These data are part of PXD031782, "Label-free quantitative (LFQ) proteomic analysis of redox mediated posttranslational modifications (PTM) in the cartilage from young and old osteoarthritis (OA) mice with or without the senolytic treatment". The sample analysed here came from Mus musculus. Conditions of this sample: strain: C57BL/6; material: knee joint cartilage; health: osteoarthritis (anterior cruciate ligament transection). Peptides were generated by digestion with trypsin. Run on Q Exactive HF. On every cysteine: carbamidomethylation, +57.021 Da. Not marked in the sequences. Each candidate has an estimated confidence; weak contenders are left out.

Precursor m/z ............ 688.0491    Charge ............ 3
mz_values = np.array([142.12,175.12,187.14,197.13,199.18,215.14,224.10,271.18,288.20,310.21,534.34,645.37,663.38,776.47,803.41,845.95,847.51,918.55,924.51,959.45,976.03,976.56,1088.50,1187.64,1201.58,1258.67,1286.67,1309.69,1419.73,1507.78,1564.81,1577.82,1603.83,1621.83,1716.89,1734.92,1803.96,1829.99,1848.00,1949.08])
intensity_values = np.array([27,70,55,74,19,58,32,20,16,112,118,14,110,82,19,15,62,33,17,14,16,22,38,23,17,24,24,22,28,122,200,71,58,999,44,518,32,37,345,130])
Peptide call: unassigned